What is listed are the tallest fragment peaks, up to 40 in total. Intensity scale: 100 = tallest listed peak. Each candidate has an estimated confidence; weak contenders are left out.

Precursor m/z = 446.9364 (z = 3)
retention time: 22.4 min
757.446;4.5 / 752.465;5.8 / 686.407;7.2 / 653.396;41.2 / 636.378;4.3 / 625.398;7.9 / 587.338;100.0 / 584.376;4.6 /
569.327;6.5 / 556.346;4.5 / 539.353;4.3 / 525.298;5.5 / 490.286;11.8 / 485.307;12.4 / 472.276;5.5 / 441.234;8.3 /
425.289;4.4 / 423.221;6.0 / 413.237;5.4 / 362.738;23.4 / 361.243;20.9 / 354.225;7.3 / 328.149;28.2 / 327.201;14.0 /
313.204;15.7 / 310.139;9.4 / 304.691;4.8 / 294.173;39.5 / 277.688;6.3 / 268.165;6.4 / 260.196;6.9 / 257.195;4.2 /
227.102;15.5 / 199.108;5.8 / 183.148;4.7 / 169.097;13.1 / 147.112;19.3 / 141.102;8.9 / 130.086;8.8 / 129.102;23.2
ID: KKEVPAVPETLK
Conf.: near certain, 99%
Also possible: -
Molecular formula: C61H107N15O18
Calculated mass: 1337.7919 Da
Intensity explained: 81%
Backbone bonds with an ion: 9 of 11
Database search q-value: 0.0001
From protein: Large ribosomal subunit protein uL30 (RPL7, P18124)
Protein positions: 8-19
Peak assignments: b2++ (129.102), y1-NH3 (130.086), PA-CO internal (141.102), y1 (147.112), PA internal (169.097), PE-CO internal (199.108), PE internal (227.102), b2 (257.195), y2 (260.196), VPA internal (268.165), y5++ (294.173), PET-H2O internal (310.139), b6++ (327.201), PET internal (328.149), y3 (361.243), PETL internal (441.234), y4-H2O (472.276), b4 (485.307), y4 (490.286), y5-H2O (569.327), y5 (587.338), a6 (625.398), b6 (653.396), y6 (686.407), b7 (752.465), y7 (757.446)

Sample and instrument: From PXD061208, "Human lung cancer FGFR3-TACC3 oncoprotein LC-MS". Sample origin: Homo sapiens. Enzyme: trypsin. MS instrument: Orbitrap Exploris 480 | fragmentation: HCD.